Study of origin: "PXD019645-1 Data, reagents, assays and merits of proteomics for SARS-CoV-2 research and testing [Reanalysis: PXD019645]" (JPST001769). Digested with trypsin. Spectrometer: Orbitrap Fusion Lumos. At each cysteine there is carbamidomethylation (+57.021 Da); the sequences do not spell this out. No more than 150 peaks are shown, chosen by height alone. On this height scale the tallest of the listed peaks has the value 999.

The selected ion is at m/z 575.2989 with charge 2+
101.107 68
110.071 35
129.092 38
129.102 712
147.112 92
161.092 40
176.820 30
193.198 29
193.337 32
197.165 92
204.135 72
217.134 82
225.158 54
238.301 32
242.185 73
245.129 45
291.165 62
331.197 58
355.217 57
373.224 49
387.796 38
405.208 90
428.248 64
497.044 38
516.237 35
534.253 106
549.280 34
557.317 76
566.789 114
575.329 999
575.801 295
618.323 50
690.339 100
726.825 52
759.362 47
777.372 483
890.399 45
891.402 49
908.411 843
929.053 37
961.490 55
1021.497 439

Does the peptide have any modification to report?
Nope.

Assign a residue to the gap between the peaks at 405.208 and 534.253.
The peaks are 129.045 apart, matching glutamate (E) with residue mass 129.043.

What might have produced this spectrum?
KLMSGVENSGK (0.99)

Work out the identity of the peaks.
101.107 a1; 129.102 y1-H2O; 147.112 y1; 204.135 y2; 217.134 int LM-CO; 225.158 b2-NH3; 242.185 b2; 245.129 int LM; 291.165 y3; 355.217 b3-H2O; 373.224 b3; 405.208 y4; 516.237 y5-H2O; 534.253 y5; 566.789 precursor-NH3++; 690.339 y7; 759.362 y8-H2O; 777.372 y8; 890.399 y9-H2O; 891.402 y9-H2O isotope; 908.411 y9; 1021.497 y10

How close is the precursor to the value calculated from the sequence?
The calculated m/z equals 575.3003; accordingly, the error equals -2.4 ppm.

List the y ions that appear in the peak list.
y1, y2, y3, y4, y5, y7, y8, y9 and y10.

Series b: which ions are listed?
b2 and b3.